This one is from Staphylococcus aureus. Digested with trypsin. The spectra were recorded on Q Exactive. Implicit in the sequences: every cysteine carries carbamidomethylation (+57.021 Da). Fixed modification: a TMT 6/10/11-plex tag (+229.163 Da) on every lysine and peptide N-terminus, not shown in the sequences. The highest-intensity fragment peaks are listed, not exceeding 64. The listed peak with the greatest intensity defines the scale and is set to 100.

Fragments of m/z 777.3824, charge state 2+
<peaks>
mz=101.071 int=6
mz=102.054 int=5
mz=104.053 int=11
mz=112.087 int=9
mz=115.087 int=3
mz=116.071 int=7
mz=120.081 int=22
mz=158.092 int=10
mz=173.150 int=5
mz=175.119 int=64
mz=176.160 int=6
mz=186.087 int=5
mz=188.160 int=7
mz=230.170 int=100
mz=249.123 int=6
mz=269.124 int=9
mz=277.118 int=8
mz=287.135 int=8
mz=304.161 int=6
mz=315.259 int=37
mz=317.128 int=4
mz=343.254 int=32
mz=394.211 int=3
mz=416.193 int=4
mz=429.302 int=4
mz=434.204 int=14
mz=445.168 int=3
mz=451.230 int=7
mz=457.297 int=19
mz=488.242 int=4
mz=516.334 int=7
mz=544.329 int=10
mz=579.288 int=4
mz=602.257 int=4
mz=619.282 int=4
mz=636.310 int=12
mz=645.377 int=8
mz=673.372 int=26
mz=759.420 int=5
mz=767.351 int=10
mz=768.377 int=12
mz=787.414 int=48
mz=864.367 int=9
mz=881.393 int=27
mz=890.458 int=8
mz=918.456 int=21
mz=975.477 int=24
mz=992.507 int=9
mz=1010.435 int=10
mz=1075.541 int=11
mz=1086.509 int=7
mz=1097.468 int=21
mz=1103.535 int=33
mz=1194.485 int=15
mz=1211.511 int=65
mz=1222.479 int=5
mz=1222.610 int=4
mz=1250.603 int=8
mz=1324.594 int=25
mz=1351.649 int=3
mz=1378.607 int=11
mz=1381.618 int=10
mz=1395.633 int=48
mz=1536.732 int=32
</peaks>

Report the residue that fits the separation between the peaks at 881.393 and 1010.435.
gap=129.042; residue=glutamate (E); residue mass=129.043

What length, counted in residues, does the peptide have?
Peptide length = 11 residues.

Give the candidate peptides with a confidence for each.
INSENMGQFER (confidence 99%)

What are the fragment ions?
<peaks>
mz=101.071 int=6 [Imm-Q]
mz=102.054 int=5 [Imm-E]
mz=104.053 int=11 [Imm-M]
mz=112.087 int=9 [Imm-R-17]
mz=115.087 int=3 [?]
mz=116.071 int=7 [?]
mz=120.081 int=22 [Imm-F]
mz=158.092 int=10 [y_1-17]
mz=173.150 int=5 [?]
mz=175.119 int=64 [y_1]
mz=176.160 int=6 [?]
mz=186.087 int=5 [internal GQ]
mz=188.160 int=7 [?]
mz=230.170 int=100 [tag ion]
mz=249.123 int=6 [internal FE-28]
mz=269.124 int=9 [?]
mz=277.118 int=8 [internal FE]
mz=287.135 int=8 [y_2-17]
mz=304.161 int=6 [y_2]
mz=315.259 int=37 [a_1]
mz=317.128 int=4 [internal MGQ]
mz=343.254 int=32 [b_1]
mz=394.211 int=3 [?]
mz=416.193 int=4 [?]
mz=429.302 int=4 [a_2]
mz=434.204 int=14 [y_3-17]
mz=445.168 int=3 [internal NSEN]
mz=451.230 int=7 [y_3]
mz=457.297 int=19 [b_2]
mz=488.242 int=4 [?]
mz=516.334 int=7 [a_3]
mz=544.329 int=10 [b_3]
mz=579.288 int=4 [y_4]
mz=602.257 int=4 [?]
mz=619.282 int=4 [y_5-17]
mz=636.310 int=12 [y_5]
mz=645.377 int=8 [a_4]
mz=673.372 int=26 [b_4]
mz=759.420 int=5 [a_5]
mz=767.351 int=10 [y_6]
mz=768.377 int=12 [parent-18^2+]
mz=787.414 int=48 [b_5]
mz=864.367 int=9 [y_7-17]
mz=881.393 int=27 [y_7]
mz=890.458 int=8 [a_6]
mz=918.456 int=21 [b_6]
mz=975.477 int=24 [b_7]
mz=992.507 int=9 [?]
mz=1010.435 int=10 [y_8]
mz=1075.541 int=11 [a_8]
mz=1086.509 int=7 [b_8-17]
mz=1097.468 int=21 [y_9]
mz=1103.535 int=33 [b_8]
mz=1194.485 int=15 [y_10-17]
mz=1211.511 int=65 [y_10]
mz=1222.479 int=5 [?]
mz=1222.610 int=4 [a_9]
mz=1250.603 int=8 [b_9]
mz=1324.594 int=25 [?]
mz=1351.649 int=3 [?]
mz=1378.607 int=11 [?]
mz=1381.618 int=10 [?]
mz=1395.633 int=48 [?]
mz=1536.732 int=32 [?]
</peaks>